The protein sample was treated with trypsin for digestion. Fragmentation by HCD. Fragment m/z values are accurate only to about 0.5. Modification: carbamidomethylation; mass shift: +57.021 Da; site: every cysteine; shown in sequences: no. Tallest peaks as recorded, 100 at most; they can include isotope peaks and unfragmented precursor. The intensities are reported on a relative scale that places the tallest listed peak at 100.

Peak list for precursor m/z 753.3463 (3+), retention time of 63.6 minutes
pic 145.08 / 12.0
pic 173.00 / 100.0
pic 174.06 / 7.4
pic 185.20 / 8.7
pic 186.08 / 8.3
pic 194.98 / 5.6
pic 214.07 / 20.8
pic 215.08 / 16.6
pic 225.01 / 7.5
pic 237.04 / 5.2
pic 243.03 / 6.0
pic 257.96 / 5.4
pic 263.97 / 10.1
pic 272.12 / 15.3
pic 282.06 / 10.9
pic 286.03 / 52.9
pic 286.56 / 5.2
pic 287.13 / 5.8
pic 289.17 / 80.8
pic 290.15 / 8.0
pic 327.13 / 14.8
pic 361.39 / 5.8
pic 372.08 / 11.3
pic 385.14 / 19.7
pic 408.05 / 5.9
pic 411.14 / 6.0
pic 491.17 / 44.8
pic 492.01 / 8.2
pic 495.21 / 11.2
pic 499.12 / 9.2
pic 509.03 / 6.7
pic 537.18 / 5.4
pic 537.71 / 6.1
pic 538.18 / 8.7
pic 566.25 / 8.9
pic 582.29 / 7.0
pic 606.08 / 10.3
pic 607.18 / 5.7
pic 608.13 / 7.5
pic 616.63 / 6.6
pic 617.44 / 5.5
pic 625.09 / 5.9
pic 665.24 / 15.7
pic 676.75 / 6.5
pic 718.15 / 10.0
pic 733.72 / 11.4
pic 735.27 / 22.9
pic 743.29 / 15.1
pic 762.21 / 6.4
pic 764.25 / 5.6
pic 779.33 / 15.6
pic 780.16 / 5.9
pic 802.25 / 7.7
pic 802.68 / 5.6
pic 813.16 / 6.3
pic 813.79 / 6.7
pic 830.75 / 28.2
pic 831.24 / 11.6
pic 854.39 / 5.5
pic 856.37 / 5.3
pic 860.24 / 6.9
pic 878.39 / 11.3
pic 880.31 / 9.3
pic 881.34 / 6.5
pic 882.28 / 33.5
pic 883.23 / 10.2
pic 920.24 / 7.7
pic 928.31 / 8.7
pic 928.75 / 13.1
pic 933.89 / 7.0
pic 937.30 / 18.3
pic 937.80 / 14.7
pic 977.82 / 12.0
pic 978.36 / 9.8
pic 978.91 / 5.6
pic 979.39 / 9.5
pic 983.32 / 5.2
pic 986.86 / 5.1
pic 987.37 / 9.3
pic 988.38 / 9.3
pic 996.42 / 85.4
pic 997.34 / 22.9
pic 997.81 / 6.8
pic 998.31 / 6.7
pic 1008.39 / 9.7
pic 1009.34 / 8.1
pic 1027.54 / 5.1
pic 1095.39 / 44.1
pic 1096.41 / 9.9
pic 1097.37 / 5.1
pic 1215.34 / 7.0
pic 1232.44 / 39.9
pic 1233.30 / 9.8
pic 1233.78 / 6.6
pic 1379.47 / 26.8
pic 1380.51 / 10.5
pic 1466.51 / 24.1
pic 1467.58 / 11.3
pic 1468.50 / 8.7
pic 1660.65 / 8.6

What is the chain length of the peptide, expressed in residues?
Number of residues: 19.

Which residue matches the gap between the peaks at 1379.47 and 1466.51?
Gap 87.04: serine (S), residue mass 87.03.

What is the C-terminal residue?
Arginine, R.

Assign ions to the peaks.
m/z 173.00: b1+
m/z 996.42: y8+
m/z 289.17: y2+
m/z 286.03: b2+
m/z 491.17: y4+
m/z 1095.39: y9+
m/z 1232.44: y10+
m/z 882.28: y7+
m/z 830.75: y14++
m/z 1379.47: y11+
m/z 1466.51: y12+
m/z 735.27: y6+
m/z 997.34: y8+ M+1
m/z 385.14: b3+
m/z 937.30: y16++
m/z 272.12: y2-NH3+
m/z 977.82: y17-H2O++
m/z 145.08: a1+ or y2++
m/z 733.72: y12++
m/z 1467.58: y12+ M+1
m/z 1380.51: y11+ M+1
m/z 606.08: y5+
m/z 883.23: y7+ M+1
m/z 718.15: y6-NH3+
m/z 1096.41: y9+ M+1
m/z 1233.30: y10+ M+1
m/z 1008.39: b9-H2O+
m/z 987.37: y17++
m/z 880.31: y15++
m/z 499.12: b4+
m/z 928.31: b16++ or y16-H2O++
m/z 1660.65: y14+
m/z 492.01: y4+ M+1
m/z 802.25: y13++
m/z 582.29: b10++
m/z 616.63: y10++
m/z 762.21: b13++

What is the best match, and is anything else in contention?
(carb)-EIVNVGHSFHVNFEDSDNR - 0.90

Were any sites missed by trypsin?
Zero missed sites.